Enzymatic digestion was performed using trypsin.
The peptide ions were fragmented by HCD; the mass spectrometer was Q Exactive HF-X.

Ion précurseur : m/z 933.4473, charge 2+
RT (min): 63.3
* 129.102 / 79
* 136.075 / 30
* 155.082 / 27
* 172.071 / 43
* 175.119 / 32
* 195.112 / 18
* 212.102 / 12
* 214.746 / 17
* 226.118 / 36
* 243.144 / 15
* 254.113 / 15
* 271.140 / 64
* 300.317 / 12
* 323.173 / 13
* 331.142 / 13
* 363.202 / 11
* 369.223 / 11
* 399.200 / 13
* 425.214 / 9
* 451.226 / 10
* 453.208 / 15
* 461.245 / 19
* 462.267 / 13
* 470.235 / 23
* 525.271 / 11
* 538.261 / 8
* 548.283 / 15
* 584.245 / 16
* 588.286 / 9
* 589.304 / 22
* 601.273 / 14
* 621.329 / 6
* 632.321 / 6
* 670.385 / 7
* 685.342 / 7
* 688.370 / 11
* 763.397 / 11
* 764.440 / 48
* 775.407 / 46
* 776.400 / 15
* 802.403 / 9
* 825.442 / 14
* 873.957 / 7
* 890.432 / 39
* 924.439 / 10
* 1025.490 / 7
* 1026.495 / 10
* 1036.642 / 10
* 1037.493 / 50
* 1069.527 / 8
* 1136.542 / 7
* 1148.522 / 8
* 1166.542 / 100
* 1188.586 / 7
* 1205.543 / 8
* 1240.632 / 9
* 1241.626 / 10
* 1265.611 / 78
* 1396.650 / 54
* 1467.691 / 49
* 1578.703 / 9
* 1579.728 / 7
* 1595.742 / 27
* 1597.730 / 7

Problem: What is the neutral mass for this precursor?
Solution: The neutral mass is 1864.880 Da, from (m/z − 1.00728) × 2.

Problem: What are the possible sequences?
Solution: NGVQAMVEFDSVQSAQR (very high, 99%)

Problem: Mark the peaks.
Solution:
mz,ion
172.071,b2
175.119,y1
243.144,a3
254.113,b3-NH3
271.140,b3
331.142,int(QAM)
399.200,b4
453.208,b5-NH3
461.245,y4
470.235,b5
584.245,b6-NH3
589.304,y5
601.273,b6
688.370,y6
775.407,y7
890.432,y8
924.439,precursor-H2O²⁺
1037.493,y9
1148.522,y10-H2O
1166.542,y10
1265.611,y11
1396.650,y12
1467.691,y13
1578.703,y14-NH3
1595.742,y14

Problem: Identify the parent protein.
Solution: Heterogeneous nuclear ribonucleoprotein L (Hnrnpl, Q8R081), residues 227 to 243.

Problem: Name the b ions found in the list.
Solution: b2, b3, b4, b5 and b6.

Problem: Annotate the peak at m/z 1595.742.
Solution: That's y14 at m/z 1595.742, in other words the last 14 residues (QAMVEFDSVQSAQR), charge 1+.